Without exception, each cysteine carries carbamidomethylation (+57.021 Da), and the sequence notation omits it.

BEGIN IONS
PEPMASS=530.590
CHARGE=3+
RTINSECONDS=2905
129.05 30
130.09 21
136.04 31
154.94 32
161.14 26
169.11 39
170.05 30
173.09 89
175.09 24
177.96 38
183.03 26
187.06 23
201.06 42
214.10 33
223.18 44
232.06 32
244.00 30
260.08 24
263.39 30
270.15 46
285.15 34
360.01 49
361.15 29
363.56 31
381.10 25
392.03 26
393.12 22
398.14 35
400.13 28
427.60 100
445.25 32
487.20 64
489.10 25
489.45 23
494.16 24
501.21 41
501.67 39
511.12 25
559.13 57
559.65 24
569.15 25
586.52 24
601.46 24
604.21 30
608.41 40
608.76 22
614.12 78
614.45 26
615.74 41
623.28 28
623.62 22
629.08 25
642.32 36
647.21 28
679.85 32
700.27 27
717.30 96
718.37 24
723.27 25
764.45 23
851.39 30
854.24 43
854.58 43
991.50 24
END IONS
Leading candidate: (+43.01)-KTSLEDFHLDEGR 65% or anything else 35%
Peak assignments:
717.30,b6
559.13,y9(2+)
360.01,b3
615.74,y10(2+) or b10(2+)
501.21,b8(2+)
214.10,y2-H2O
232.06,y2
679.85,b11(2+)
363.56,y6(2+)
718.37,b6 iso1
175.09,y1

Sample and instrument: Proteolytic enzyme: trypsin. The experiment used HCD for fragmentation. MS2 resolution: low (0.5 m/z tolerance).